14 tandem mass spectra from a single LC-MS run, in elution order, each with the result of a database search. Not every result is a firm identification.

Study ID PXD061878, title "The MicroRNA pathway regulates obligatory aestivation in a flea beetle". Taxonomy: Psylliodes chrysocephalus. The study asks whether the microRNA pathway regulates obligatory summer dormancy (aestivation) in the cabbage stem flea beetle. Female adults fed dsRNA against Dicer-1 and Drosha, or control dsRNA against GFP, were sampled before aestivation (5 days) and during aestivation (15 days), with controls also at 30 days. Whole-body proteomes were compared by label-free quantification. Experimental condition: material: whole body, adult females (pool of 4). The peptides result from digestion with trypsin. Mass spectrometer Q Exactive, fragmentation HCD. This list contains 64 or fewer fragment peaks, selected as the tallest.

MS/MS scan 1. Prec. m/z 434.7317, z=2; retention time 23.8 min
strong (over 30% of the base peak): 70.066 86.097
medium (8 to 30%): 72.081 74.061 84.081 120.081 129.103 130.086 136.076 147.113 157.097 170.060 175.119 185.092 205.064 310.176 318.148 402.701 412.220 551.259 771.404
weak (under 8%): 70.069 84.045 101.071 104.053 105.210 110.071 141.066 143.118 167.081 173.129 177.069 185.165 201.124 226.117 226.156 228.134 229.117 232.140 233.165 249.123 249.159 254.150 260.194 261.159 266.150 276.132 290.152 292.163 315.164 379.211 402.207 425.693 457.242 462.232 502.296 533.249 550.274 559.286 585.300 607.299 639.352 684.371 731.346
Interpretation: PSVQFYK (confidence 99%)
Calculated mass: 867.4491 Da; Intensity explained: 59%; Residues whose order the peaks leave open: none
Annotation:
* 70.066 = imm P
* 72.081 = imm V
* 84.045 = imm Q-NH3
* 84.081 = imm K-NH3
* 101.071 = imm Q
* 120.081 = imm F
* 129.103 = y1-H2O
* 130.086 = y1-NH3
* 136.076 = imm Y
* 147.113 = y1
* 157.097 = a2
* 167.081 = b2-H2O
* 185.092 = b2
* 228.134 = internal VQ
* 266.150 = b3-H2O
* 276.132 = internal QF
* 292.163 = y2-H2O
* 310.176 = y2
* 315.164 = internal SVQ
* 412.220 = b4
* 457.242 = y3
* 462.232 = internal SVQF
* 559.286 = b5
* 585.300 = y4
* 684.371 = y5
* 771.404 = y6

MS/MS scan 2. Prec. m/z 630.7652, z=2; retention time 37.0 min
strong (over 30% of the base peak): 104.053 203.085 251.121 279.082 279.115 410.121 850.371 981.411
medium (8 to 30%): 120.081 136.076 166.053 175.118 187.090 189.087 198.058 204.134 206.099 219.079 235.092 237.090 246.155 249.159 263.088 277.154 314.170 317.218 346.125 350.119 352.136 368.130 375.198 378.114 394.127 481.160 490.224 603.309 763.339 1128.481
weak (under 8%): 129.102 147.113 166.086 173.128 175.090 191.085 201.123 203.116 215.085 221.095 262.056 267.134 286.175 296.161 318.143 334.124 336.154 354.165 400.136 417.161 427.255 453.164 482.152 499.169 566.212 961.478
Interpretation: MFMSC(+57.02)IDEAR selected as M+1 (confidence 99%)
Calculated mass: 1258.5145 Da; Intensity explained: 36%; Residues whose order the peaks leave open: none
Annotation:
* 104.053 = imm M
* 120.081 = imm F
* 175.118 = y1
* 246.155 = y2
* 251.121 = a2
* 279.115 = b2
* 375.198 = y3
* 490.224 = y4
* 603.309 = y5
* 763.339 = y6
* 850.371 = y7
* 981.411 = y8
* 1128.481 = y9

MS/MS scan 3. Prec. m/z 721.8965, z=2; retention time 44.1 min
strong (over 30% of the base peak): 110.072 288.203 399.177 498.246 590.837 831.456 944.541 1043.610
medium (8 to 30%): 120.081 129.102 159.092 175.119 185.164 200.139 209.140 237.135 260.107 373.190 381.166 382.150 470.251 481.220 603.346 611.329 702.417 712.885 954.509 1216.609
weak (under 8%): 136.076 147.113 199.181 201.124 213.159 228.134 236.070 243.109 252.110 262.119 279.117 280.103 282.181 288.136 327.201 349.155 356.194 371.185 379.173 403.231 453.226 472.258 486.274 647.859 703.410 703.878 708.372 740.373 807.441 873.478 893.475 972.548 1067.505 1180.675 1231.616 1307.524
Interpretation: FNHVLEVTVDLR selected as M+1 (confidence 99%)
Calculated mass: 1440.7725 Da; Intensity explained: 73%; Residues whose order the peaks leave open: T8-V9
Annotation:
* 110.072 = imm H
* 120.081 = imm F
* 175.119 = y1
* 185.164 = internal VL-CO
* 201.124 = internal VT
* 209.140 = internal HV-CO
* 213.159 = internal VL
* 237.135 = internal HV
* 252.110 = internal NH
* 262.119 = b2
* 288.203 = y2
* 371.185 = a3
* 381.166 = b3-H2O
* 382.150 = b3-NH3
* 399.177 = b3
* 403.231 = y3
* 470.251 = a4
* 481.220 = b4-NH3
* 498.246 = b4
* 590.837 = y10(2+)
* 603.346 = y5
* 611.329 = b5
* 647.859 = y11(2+)
* 702.417 = y6
* 712.885 = p-NH3(2+)
* 740.373 = b6
* 831.456 = y7
* 944.541 = y8
* 1043.610 = y9
* 1180.675 = y10

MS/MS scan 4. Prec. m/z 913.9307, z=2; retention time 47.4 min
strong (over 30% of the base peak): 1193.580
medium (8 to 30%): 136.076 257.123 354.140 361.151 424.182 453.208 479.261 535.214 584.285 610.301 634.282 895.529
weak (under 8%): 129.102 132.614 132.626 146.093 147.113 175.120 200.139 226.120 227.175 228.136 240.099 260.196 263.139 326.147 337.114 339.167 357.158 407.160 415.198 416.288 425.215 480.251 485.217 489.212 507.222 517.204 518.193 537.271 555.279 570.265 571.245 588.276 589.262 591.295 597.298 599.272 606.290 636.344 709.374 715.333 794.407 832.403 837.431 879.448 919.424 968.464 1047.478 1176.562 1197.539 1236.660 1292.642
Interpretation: YS(+27.99)QQVPQMQVMGFQK (confidence 65%); or (+27.99)-YSQQVPQMQVMGFQK (confidence 20%); or none of these (confidence 15%)
Annotation, assuming the first:
* 129.102 = y1-H2O
* 136.076 = imm Y
* 147.113 = y1
* 200.139 = internal QV-CO
* 226.120 = internal PQ
* 228.136 = internal QV
* 257.123 = internal QQ
* 357.158 = internal PQM
* 407.160 = b3
* 479.261 = y4
* 485.217 = internal PQMQ
* 507.222 = a4
* 517.204 = b4-H2O
* 518.193 = b4-NH3
* 535.214 = b4
* 584.285 = internal PQMQV
* 597.298 = y10(2+)
* 606.290 = a5
* 610.301 = y5
* 634.282 = b5
* 709.374 = y6
* 832.403 = y14(2+)
* 837.431 = y7
* 968.464 = y8
* 1176.562 = y10-NH3
* 1193.580 = y10
* 1292.642 = y11

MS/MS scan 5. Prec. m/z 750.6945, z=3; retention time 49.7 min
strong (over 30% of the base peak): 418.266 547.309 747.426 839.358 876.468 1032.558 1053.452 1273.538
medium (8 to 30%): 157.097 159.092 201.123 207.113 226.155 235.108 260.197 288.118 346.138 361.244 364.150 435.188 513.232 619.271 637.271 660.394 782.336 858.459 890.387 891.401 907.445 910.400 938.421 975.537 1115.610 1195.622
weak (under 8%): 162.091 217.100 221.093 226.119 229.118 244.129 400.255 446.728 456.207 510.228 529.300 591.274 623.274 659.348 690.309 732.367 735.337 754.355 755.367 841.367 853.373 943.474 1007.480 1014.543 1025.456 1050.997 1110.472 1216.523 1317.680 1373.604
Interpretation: FSEAPKDDYYGVESLEGTLK selected as M+2 (confidence 99%)
Calculated mass: 2247.0583 Da; Intensity explained: 78%; Residues whose order the peaks leave open: P5-D8, L19-K20
Annotation:
* 157.097 = internal GV
* 201.123 = y4-NH3(2+)
* 207.113 = a2
* 221.093 = internal YG
* 226.155 = internal PK
* 229.118 = internal VE
* 235.108 = b2
* 244.129 = internal KD
* 260.197 = y2
* 288.118 = internal SEA
* 346.138 = b3-H2O
* 361.244 = y3
* 364.150 = b3
* 400.255 = y4-H2O
* 418.266 = y4
* 435.188 = b4
* 456.207 = internal PKDD
* 529.300 = y5-H2O
* 547.309 = y5
* 619.271 = internal PKDDY
* 637.271 = b11(2+)
* 660.394 = y6
* 747.426 = y7
* 782.336 = internal PKDDYY
* 858.459 = y8-H2O
* 876.468 = y8
* 890.387 = b8
* 907.445 = y16(2+)
* 975.537 = y9
* 1007.480 = y18(2+)
* 1014.543 = y10-H2O
* 1025.456 = a9
* 1032.558 = y10
* 1050.997 = y19(2+)
* 1053.452 = b9
* 1195.622 = y11
* 1216.523 = b10
* 1273.538 = b11

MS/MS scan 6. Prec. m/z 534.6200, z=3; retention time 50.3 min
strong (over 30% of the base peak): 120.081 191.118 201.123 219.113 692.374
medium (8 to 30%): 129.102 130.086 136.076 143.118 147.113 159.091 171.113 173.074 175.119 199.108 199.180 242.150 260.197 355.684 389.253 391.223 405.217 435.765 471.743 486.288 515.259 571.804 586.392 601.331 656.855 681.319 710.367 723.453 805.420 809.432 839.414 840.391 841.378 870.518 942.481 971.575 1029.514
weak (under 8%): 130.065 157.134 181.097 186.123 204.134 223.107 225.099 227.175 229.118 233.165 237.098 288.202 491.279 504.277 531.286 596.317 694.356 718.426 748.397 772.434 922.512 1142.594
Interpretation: AFAGIISHGFPN(+0.98)TLR (confidence 99%)
Calculated mass: 1600.8362 Da; Intensity explained: 61%; Residues whose order the peaks leave open: A1-F2, G4-I5
Annotation:
* 120.081 = imm F
* 143.118 = internal GI-CO
* 171.113 = internal GI
* 175.119 = y1
* 186.123 = y3-H2O(2+)
* 191.118 = a2
* 199.180 = internal II-CO
* 201.123 = internal IS
* 219.113 = b2
* 225.099 = internal SH
* 227.175 = internal II
* 242.150 = internal AGI
* 288.202 = y2
* 389.253 = y3
* 471.743 = y8(2+)
* 504.277 = y4
* 515.259 = y9(2+)
* 571.804 = y10(2+)
* 601.331 = y5
* 656.855 = y12(2+)
* 692.374 = y13(2+)
* 748.397 = y6
* 805.420 = y7
* 942.481 = y8
* 1029.514 = y9
* 1142.594 = y10

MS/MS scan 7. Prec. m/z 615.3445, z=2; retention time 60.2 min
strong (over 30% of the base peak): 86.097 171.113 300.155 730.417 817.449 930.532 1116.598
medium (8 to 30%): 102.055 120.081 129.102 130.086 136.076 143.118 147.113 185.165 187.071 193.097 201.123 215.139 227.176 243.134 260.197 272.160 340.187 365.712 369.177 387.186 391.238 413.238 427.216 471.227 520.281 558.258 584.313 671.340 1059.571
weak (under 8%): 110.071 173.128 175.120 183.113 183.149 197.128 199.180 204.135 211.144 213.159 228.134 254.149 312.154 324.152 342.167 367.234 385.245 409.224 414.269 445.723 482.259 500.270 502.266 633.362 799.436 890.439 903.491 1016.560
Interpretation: LGELSPIEMLK (confidence 99%)
Calculated mass: 1228.6737 Da; Intensity explained: 84%; Residues whose order the peaks leave open: none
Annotation:
* 86.097 = imm L/I
* 102.055 = imm E
* 129.102 = y1-H2O
* 130.086 = y1-NH3
* 143.118 = a2
* 147.113 = y1
* 171.113 = b2
* 173.128 = internal LS-CO
* 183.113 = internal LS-H2O
* 183.149 = internal PI-CO
* 187.071 = internal GE
* 201.123 = internal LS
* 211.144 = internal PI
* 215.139 = internal EL-CO
* 243.134 = internal EL
* 260.197 = y2
* 272.160 = a3
* 300.155 = b3
* 340.187 = internal PIE
* 365.712 = y6(2+)
* 385.245 = a4
* 387.186 = internal GELS
* 391.238 = y3
* 409.224 = y7(2+)
* 413.238 = b4
* 427.216 = internal ELSP
* 471.227 = internal PIEM
* 482.259 = b5-H2O
* 500.270 = b5
* 502.266 = y4-H2O
* 520.281 = y4
* 584.313 = internal PIEML
* 633.362 = y5
* 730.417 = y6
* 799.436 = y7-H2O
* 817.449 = y7
* 930.532 = y8
* 1059.571 = y9
* 1116.598 = y10

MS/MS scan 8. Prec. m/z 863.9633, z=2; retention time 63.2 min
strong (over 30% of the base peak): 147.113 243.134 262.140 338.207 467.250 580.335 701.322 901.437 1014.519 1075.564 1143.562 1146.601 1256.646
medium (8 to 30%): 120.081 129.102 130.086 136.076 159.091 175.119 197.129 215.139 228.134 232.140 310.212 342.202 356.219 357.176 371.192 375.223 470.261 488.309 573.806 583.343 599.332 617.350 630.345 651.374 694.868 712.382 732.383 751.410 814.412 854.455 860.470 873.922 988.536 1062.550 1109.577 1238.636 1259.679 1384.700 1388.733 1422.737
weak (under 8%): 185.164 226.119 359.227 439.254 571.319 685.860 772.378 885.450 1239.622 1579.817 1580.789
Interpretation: LEVQIEISLPNEEGR selected as M+1 (confidence 90%)
Calculated mass: 1724.8945 Da; Intensity explained: 46%; Residues whose order the peaks leave open: L1-E2, P10-E13
Annotation:
* 175.119 = y1
* 215.139 = a2
* 232.140 = y2
* 243.134 = b2
* 338.207 = internal IEI-H2O
* 342.202 = b3
* 356.219 = internal IEI
* 357.176 = internal EVQ
* 371.192 = internal QIE
* 470.261 = b4
* 583.343 = b5
* 701.322 = y6
* 712.382 = b6
* 814.412 = y7
* 854.455 = p-H2O(2+)
* 901.437 = y8
* 1014.519 = y9
* 1143.562 = y10
* 1238.636 = y11-H2O
* 1239.622 = y11-NH3
* 1256.646 = y11
* 1384.700 = y12

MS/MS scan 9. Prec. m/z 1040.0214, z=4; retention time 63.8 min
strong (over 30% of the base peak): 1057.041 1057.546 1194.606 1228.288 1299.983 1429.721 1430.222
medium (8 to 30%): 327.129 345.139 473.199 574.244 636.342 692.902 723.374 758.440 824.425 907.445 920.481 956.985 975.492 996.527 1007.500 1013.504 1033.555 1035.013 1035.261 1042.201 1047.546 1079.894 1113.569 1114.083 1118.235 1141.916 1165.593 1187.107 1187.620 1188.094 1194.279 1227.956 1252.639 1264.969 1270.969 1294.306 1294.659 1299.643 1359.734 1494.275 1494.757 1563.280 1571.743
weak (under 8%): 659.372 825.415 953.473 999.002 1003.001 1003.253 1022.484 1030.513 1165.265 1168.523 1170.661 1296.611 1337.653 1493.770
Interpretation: GAESQTSAADIHKPSGIMFLSLVNQNALGC(+57.02)WNTNRPLR selected as M+3 (confidence 90%)
Calculated mass: 4153.0586 Da; Intensity explained: 65%; Residues whose order the peaks leave open: G1-E3, A8-H12, P14-I17, N24-R38
Annotation:
* 327.129 = b4-H2O
* 345.139 = b4
* 473.199 = b5
* 574.244 = b6
* 907.445 = y15(2+)
* 953.473 = y25(3+)
* 956.985 = y16(2+)
* 1013.504 = y17(2+)
* 1035.013 = p-NH3(4+)
* 1035.261 = p-NH3(4+)+i
* 1057.041 = y18(2+)
* 1057.546 = y18(2+)+i
* 1113.569 = y19(2+)
* 1165.265 = y31(3+)
* 1165.593 = y31(3+)+i
* 1168.523 = b12
* 1187.107 = y20(2+)
* 1194.279 = y32(3+)
* 1194.606 = y32(3+)+i
* 1227.956 = y33(3+)
* 1228.288 = y33(3+)+i
* 1252.639 = y21(2+)
* 1296.611 = b13
* 1299.643 = y35(3+)
* 1299.983 = y35(3+)+i
* 1429.721 = y25(2+)
* 1430.222 = y25(2+)+i
* 1493.770 = y26(2+)
* 1494.275 = y26(2+)+i

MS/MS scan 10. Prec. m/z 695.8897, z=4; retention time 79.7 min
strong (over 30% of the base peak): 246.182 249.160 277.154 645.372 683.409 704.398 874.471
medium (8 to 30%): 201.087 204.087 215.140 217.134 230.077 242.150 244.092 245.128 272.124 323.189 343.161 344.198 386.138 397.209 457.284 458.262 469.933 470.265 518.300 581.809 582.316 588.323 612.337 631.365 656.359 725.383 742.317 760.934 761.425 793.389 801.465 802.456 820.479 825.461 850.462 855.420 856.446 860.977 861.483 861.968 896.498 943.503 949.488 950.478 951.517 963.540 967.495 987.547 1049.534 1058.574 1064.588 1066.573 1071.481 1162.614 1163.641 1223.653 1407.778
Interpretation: LYLGALGGELAAELPFVLMHPKPDVK selected as M+2 (confidence 99%)
Calculated mass: 2777.5190 Da; Intensity explained: 64%; Residues whose order the peaks leave open: L1-Y2, L3-A5, L6-E9, P15-F16, P21-K22, P23-D24, V25-K26
Annotation:
* 201.087 = internal AE
* 217.134 = internal PF-CO
* 242.150 = internal LGA
* 244.092 = internal GGE
* 245.128 = internal PF
* 246.182 = y2
* 249.160 = a2
* 272.124 = internal AAE
* 277.154 = b2
* 344.198 = internal PFV
* 457.284 = internal LPFV
* 458.262 = y4
* 469.933 = y12(3+)
* 470.265 = y12(3+)+i
* 518.300 = b5
* 588.323 = internal PFVLM
* 683.409 = y6
* 704.398 = y12(2+)
* 725.383 = internal PFVLMH
* 760.934 = y13(2+)
* 802.456 = y7-H2O
* 820.479 = y7
* 825.461 = y14(2+)
* 856.446 = b9-H2O
* 860.977 = y15(2+)
* 861.483 = y15(2+)+i
* 874.471 = b9
* 896.498 = y16(2+)
* 951.517 = y8
* 987.547 = b10
* 1058.574 = b11
* 1064.588 = y9
* 1163.641 = y10
* 1407.778 = y12

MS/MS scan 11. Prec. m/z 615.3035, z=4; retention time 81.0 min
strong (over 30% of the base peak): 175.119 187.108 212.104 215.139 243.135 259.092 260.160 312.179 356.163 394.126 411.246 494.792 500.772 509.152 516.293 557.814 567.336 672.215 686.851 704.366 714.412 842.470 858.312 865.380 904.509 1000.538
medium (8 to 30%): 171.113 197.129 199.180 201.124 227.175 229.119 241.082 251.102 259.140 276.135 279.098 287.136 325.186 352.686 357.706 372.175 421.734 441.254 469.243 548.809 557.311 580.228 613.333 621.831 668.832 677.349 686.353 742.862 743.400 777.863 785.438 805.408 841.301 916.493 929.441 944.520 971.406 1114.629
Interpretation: SVYDDYDILEEIGTGAFGVVHR selected as M+3 (confidence 99%)
Calculated mass: 2454.1703 Da; Intensity explained: 66%; Residues whose order the peaks leave open: S1-V2, Y3-D5, Y6-D7, G13-T14, G18-V19
Annotation:
* 171.113 = internal IG
* 175.119 = y1
* 187.108 = b2
* 199.180 = internal IL-CO
* 201.124 = internal DI-CO
* 215.139 = internal LE-CO
* 227.175 = internal IL
* 229.119 = internal DI
* 241.082 = internal EE-H2O
* 243.135 = internal LE
* 251.102 = internal YD-CO
* 259.092 = internal EE
* 276.135 = internal GAF
* 279.098 = internal YD
* 287.136 = internal GTGA
* 312.179 = y2
* 357.706 = y6(2+)
* 372.175 = internal LEE
* 394.126 = internal YDD
* 411.246 = y3
* 421.734 = y8(2+)
* 500.772 = y10(2+)
* 509.152 = internal DDYD
* 548.809 = y11-NH3(2+)
* 557.311 = y11(2+)
* 557.814 = y11(2+)+i
* 567.336 = y5
* 580.228 = b5
* 621.831 = y12(2+)
* 677.349 = y13-H2O(2+)
* 686.353 = y13(2+)
* 686.851 = y13(2+)+i
* 714.412 = y6
* 785.438 = y7
* 842.470 = y8
* 858.312 = b7
* 971.406 = b8
* 1000.538 = y10

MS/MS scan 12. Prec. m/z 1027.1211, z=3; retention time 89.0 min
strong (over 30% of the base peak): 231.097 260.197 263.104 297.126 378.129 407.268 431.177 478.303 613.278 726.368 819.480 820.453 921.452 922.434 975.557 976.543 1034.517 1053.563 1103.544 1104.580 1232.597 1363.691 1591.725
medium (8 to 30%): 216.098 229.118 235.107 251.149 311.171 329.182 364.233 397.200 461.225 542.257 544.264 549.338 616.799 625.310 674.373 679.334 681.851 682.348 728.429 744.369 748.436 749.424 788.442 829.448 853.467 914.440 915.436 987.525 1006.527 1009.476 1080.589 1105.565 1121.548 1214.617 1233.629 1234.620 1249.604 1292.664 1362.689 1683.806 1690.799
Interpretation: LHIEGENQLSQLSAYVN(+0.98)DFDEFDDFM selected as M+2 (confidence 60%); or LHIEGENQLSQLSAYVNDFDEFDDFM selected as M+3 (confidence 30%)
Annotation, assuming the first:
* 251.149 = b2
* 297.126 = y2
* 311.171 = internal QLS-H2O
* 329.182 = internal QLS
* 364.233 = b3
* 378.129 = internal N(+0.98)DF
* 397.200 = b7(2+)
* 461.225 = b8(2+)
* 616.799 = b11-NH3(2+)
* 625.310 = b11(2+)
* 679.334 = b6
* 681.851 = b12(2+)
* 682.348 = b12(2+)+i
* 921.452 = b8
* 1006.527 = a9
* 1034.517 = b9
* 1103.544 = b10-H2O
* 1121.548 = b10
* 1232.597 = b11-NH3
* 1249.604 = b11
* 1362.689 = b12
* 1363.691 = b12+i
* 1683.806 = b15

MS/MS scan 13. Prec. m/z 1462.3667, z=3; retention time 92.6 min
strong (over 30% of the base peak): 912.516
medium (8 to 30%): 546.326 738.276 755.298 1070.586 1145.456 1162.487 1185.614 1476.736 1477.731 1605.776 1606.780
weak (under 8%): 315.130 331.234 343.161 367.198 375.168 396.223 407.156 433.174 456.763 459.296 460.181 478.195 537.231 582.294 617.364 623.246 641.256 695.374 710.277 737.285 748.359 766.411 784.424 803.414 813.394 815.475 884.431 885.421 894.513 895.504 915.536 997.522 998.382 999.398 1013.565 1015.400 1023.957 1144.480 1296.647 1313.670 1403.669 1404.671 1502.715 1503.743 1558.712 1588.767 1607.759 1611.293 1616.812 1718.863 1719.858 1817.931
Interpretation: EGQYYNPYFPGGAISMAQALYNEVIEYQDGTPPTASQIAK selected as M+3 (confidence 60%); or EGQYYNPYFPGGAISMAQALYN(+0.98)EVIEYQDGTPPTASQIAK selected as M+2 (confidence 25%); or EGQYYNPYFPGGAISMAQ(+0.98)ALYNEVIEYQDGTPPTASQIAK selected as M+2 (confidence 10%)
Annotation, assuming the first:
* 315.130 = b3
* 331.234 = y3
* 343.161 = internal NEV
* 367.198 = internal PPTA
* 375.168 = internal YNP
* 396.223 = internal PGGAI
* 407.156 = internal YNE
* 456.763 = y9(2+)
* 459.296 = y4
* 460.181 = b4-H2O
* 478.195 = b4
* 546.326 = y5
* 617.364 = y6
* 623.246 = b5-H2O
* 641.256 = b5
* 737.285 = b6-H2O
* 738.276 = b6-NH3
* 755.298 = b6
* 894.513 = y9-H2O
* 912.516 = y9
* 998.382 = b8-NH3
* 1013.565 = y10
* 1070.586 = y11
* 1144.480 = b9-H2O
* 1145.456 = b9-NH3
* 1162.487 = b9
* 1185.614 = y12
* 1296.647 = y13-NH3
* 1313.670 = y13
* 1404.671 = y26-NH3(2+)
* 1476.736 = y14
* 1477.731 = y14+i
* 1605.776 = y15
* 1606.780 = y15+i
* 1718.863 = y16
* 1719.858 = y16+i
* 1817.931 = y17

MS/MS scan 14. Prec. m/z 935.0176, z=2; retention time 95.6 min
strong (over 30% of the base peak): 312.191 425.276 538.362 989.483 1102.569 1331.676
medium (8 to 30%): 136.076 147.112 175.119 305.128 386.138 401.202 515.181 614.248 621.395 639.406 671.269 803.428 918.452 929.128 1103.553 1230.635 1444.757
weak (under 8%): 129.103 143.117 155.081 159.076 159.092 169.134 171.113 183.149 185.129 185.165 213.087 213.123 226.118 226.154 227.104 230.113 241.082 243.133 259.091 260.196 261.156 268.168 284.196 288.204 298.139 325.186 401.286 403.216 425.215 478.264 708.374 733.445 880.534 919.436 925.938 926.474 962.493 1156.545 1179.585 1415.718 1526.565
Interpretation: (+27.99)-ALVLLTQLADC(+57.02)NQLLR (confidence 90%)
Calculated mass: 1868.0190 Da; Intensity explained: 61%; Residues whose order the peaks leave open: A1-L2, C11-Q13
Annotation:
* 175.119 = y1
* 185.129 = a2
* 213.123 = b2
* 230.113 = internal TQ
* 284.196 = a3
* 288.204 = y2
* 312.191 = b3
* 401.286 = y3
* 425.276 = b4
* 538.362 = b5
* 621.395 = b6-H2O
* 639.406 = b6
* 803.428 = y6
* 918.452 = y7
* 989.483 = y8
* 1102.569 = y9
* 1230.635 = y10
* 1331.676 = y11
* 1444.757 = y12